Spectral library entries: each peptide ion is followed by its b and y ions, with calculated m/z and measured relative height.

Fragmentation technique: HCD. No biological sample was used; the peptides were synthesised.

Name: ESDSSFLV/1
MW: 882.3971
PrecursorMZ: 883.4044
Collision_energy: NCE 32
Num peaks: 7
217.082 35 b2
231.170 61 y2
332.109 85 b3
378.239 17 y3
506.173 100 b5
653.241 54 b6
766.325 20 b7

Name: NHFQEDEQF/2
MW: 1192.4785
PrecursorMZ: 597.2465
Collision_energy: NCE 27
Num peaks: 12
166.086 100 y1
252.109 36 b2
294.145 15 y2
328.643 6 b5^2
386.156 11 b6^2
399.178 28 b3
450.678 15 b7^2
527.236 46 b4
656.279 56 b5
771.306 85 b6
900.348 76 b7
1028.407 37 b8

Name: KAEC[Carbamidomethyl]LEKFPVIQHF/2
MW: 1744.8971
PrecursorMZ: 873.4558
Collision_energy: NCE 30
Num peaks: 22
166.086 6 y1
200.139 6 b2
303.145 100 y2
329.182 11 b3
431.204 14 y3
544.288 14 y4
602.297 9 b5
722.387 9 b12^2
731.339 17 b6
740.409 34 y6
773.890 9 y12^2
790.916 37 b13^2
809.408 11 y13^2
859.434 14 b7
887.477 17 y7
1006.503 29 b8
1015.572 14 y8
1103.555 3 b9
1144.615 9 y9
1202.624 11 b10
1315.708 11 b11
1443.766 11 b12

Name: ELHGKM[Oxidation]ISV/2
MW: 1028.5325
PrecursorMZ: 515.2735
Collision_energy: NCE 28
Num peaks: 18
118.086 8 y1
205.118 45 y2
243.134 6 b2
318.202 3 y3
356.676 4 b6^2
380.193 30 b3
394.210 100 y7^2
413.218 12 b7^2
437.214 3 b4
450.752 11 y8^2
456.734 30 b8^2
565.309 5 b5
593.333 2 y5
650.354 21 y6
712.345 4 b6
787.413 10 y7
825.429 7 b7
912.461 2 b8

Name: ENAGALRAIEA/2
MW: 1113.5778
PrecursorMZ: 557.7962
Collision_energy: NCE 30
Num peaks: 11
219.098 13 y2
244.093 46 b2
315.130 12 b3
559.320 25 y5
672.404 62 y6
712.374 16 b7
743.441 39 y7
783.411 16 b8
800.462 100 y8
871.500 72 y9
896.495 31 b9

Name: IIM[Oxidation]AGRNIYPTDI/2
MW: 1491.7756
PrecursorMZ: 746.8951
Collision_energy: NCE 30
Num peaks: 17
132.102 3 y1
227.175 10 b2
247.129 12 y2
348.177 9 y3
374.211 7 b3
386.710 3 b7^2
443.252 6 b8^2
445.229 88 y4
608.293 14 y5
658.370 3 b6
772.413 6 b7
885.497 24 b8
1048.542 100 y9
1119.579 10 y10
1246.661 4 b11
1266.615 11 y11
1361.688 3 b12

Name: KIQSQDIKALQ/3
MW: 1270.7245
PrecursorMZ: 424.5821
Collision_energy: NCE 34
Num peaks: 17
147.076 100 y1
185.626 1 b3^2
242.186 18 b2
260.160 14 y2
286.692 1 y5^2
370.245 19 b3
457.277 11 b4
459.293 30 y4
471.274 3 b8^2
506.793 20 b9^2
563.335 7 b10^2
572.377 11 y5
585.336 5 b5
687.404 11 y6
700.362 28 b6
813.446 19 b7
941.541 4 b8

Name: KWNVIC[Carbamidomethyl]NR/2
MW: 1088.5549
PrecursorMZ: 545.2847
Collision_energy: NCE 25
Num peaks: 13
175.119 4 y1
289.162 4 y2
315.182 15 b2
429.224 5 b3
449.193 19 y3
481.237 12 y7^2
528.293 10 b4
562.277 53 y4
641.377 6 b5
661.345 26 y5
775.388 99 y6
915.451 2 b7
961.467 100 y7